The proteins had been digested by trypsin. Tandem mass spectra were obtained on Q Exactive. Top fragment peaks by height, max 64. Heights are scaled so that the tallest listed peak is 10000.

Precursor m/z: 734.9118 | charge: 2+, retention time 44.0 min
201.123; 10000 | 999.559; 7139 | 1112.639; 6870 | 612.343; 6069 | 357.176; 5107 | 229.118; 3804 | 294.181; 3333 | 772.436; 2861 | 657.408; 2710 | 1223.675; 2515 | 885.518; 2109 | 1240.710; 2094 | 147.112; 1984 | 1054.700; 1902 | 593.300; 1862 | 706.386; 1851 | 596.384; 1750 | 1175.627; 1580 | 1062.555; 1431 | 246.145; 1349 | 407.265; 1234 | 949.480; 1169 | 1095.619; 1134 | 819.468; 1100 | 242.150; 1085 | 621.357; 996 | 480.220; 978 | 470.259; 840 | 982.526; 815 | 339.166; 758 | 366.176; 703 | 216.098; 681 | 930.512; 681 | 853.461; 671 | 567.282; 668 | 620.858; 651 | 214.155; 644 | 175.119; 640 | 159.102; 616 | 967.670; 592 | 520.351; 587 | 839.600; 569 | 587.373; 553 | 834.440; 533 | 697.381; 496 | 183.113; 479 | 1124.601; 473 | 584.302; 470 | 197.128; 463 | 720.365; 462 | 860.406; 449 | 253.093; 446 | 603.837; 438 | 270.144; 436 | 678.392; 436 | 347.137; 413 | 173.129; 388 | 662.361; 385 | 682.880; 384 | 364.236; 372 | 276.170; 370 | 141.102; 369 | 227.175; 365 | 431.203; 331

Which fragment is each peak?
147.11 is y1; 201.12 is a2; 214.16 is internal IQ-CO; 227.18 is internal IL; 229.12 is b2; 242.15 is internal IQ; 253.09 is internal DH; 276.17 is y2-H2O; 294.18 is y2; 339.17 is b3-H2O; 357.18 is b3; 364.24 is internal HIL; 366.18 is internal LDH; 407.27 is y3; 470.26 is b4; 480.22 is internal NLDH; 520.35 is y4; 567.28 is b5-NH3; 584.30 is b5; 612.34 is y10-NH3²⁺; 620.86 is y10²⁺; 621.36 is y10²⁺+i; 657.41 is y5; 697.38 is b6; 772.44 is y6; 885.52 is y7; 949.48 is b8; 982.53 is y8-NH3; 999.56 is y8; 1062.56 is b9; 1095.62 is y9-NH3; 1112.64 is y9; 1175.63 is b10; 1223.68 is y10-NH3; 1240.71 is y10

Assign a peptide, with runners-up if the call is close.
  DIQLNLDHILFK (99%)

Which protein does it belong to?
Alpha/beta-Hydrolases superfamily protein (MAGL15, A0A1P8B9I4), residues 68 to 79 (not unique: other genes encoding it, 4).

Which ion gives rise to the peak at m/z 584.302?
m/z 584.302, ion b5, the first 5 residues (DIQLN), charge 1+.

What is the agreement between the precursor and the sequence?
Compared with the calculated m/z (734.9116), the error amounts to +0.3 ppm.